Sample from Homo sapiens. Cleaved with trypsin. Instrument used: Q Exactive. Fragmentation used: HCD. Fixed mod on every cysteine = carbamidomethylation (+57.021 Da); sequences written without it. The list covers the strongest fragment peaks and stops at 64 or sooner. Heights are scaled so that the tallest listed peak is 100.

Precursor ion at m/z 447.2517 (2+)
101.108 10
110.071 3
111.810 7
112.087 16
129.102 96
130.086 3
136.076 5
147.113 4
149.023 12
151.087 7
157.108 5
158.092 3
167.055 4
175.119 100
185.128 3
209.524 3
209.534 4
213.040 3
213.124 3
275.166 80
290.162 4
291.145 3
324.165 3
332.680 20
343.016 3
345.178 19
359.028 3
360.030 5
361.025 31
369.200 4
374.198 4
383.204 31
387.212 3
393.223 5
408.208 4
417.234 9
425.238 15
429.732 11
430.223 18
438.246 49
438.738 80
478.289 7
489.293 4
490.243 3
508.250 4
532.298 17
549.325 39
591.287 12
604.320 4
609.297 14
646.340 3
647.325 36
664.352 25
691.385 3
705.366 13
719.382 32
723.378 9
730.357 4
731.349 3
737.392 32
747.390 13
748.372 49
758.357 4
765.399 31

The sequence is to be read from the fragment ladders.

From precursor m/z 447.2517 and charge 2+, the neutral mass comes to 892.489 Da.

y-ion ladder, read starting at the C-terminus, from H2O plus a proton (19.018):
y1 175.119: +156.101 = R
y3 478.289: +303.170 = a gap that fits F + R (order open)
y4 549.325: +71.036 = A
y5 664.352: +115.027 = D
y6 765.399: +101.047 = T
The last y ion falls 128.10 short of MH+, which corresponds to K

b series read N-terminus first; origin at a proton (1.007):
b? 345.178: +344.171 = an unassigned stretch
b? 719.382: +374.204 = an unassigned stretch
(MH+ - H2O) less the final b ion: 156.10 = R

Combined: KTDA<gap 303.170>R. These steps give only the mass of each gap.

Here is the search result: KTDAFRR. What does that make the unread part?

FR accounts for the 303.170 gap (calc. 303.170).
Calculated mass 892.488 Da; observed 892.489 Da.

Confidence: secure, 99%
Ions assigned:
175.119	y1
478.289	y3
549.325	y4
275.166	y4 2+
664.352	y5
332.680	y5 2+
765.399	y6
383.204	y6 2+
345.178	b3
719.382	b6
157.108	y1-H2O
158.092	y1-NH3
532.298	y4-NH3
646.340	y5-H2O
647.325	y5-NH3
324.165	y5-NH3 2+
747.390	y6-H2O
748.372	y6-NH3
374.198	y6-H2O 2+
213.124	b2-NH3
101.108	a1
691.385	a6
438.246	precursor-H2O 2+
438.738	precursor-NH3 2+
490.243	internal DAFR
112.087	imm. R-NH3